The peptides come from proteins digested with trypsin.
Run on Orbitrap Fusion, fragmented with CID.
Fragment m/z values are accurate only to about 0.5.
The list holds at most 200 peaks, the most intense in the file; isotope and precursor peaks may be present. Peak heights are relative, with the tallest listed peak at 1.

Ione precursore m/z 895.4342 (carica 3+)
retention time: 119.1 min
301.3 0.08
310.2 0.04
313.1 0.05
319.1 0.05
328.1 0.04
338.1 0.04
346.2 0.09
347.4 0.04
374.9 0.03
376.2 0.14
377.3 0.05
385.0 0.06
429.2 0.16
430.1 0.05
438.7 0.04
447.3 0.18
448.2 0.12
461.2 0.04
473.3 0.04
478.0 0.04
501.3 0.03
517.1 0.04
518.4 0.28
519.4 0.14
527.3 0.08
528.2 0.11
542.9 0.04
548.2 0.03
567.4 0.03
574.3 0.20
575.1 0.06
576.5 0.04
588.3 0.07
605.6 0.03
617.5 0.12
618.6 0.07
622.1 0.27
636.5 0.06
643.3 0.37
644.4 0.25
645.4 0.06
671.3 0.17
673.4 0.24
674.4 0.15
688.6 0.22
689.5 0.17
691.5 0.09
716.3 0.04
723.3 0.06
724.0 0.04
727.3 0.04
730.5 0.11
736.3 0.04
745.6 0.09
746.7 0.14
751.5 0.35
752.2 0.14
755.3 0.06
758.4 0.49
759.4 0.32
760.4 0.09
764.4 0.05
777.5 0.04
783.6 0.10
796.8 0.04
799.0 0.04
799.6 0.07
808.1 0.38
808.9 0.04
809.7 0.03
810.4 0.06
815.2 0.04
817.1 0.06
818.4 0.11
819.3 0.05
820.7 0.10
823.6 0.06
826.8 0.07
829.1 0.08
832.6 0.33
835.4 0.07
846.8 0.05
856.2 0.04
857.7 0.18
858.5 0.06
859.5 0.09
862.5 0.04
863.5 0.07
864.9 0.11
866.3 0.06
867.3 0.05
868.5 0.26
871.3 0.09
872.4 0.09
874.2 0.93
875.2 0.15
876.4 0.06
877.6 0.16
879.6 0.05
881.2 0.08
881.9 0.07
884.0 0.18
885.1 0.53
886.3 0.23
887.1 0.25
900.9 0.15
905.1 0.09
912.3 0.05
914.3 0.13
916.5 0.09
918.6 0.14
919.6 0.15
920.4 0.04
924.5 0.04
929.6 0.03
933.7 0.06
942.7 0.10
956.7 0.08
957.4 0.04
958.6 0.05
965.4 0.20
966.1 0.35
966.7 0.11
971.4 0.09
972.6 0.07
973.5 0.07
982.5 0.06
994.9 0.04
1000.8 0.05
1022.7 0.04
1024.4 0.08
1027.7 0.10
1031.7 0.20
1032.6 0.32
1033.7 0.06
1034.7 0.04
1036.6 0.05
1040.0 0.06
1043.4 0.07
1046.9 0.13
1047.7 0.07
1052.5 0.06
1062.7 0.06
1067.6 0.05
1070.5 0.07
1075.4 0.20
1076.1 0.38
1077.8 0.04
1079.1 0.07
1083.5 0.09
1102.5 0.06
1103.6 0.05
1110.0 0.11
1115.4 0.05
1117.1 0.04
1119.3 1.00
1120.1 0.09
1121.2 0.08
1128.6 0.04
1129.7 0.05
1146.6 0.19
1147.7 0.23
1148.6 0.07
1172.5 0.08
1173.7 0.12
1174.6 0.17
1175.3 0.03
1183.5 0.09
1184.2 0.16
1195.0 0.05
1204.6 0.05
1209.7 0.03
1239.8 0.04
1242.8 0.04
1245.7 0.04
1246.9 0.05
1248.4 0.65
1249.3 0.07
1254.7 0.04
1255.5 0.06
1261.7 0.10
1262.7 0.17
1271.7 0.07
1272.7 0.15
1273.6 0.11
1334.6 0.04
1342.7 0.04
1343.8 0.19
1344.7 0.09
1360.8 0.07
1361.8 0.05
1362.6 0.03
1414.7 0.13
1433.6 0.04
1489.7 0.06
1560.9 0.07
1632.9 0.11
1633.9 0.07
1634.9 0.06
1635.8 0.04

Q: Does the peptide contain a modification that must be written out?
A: Yes; acetylation on the N-terminus, oxidation on M1, carbamidomethylation on C11 and a TMT 6/10/11-plex tag on K13.

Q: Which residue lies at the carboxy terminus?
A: R = arginine.

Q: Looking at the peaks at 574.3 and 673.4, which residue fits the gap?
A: A residue mass of 99.1, that of valine (V), matches the observed gap of 99.1.

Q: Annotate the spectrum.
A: y2 +YR at 338.1; y4 +HV at 574.3; y5 +V at 673.4; y7 +PD at 885.1; y8 +K[TMT6plex] at 1242.8; y8(2+) at 622.1; y10(2+) +C[Carbamidomethyl]V at 751.5; y11(2+) +L at 808.1; y12(2+) +V at 857.7; y14(2+) +ES at 965.4; y16(2+) +GY at 1075.4; y17(2+) +S at 1119.3; y19(2+) +EE at 1248.4; y19(3+) at 832.6; b2 +[Acetyl]-M[Oxidation]E at 319.1; b6 at 755.3; b8 +ES at 971.4; b9 +V at 1070.5; b10 +L at 1183.5; y7-NH3 at 868.5; y4 M+1 at 575.1; y7 M+1 at 886.3

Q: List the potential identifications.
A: [Acetyl]-M[Oxidation]EESGYESVLC[Carbamidomethyl]VK[TMT6plex]PDVHVYR
Confidence: near certain, 99%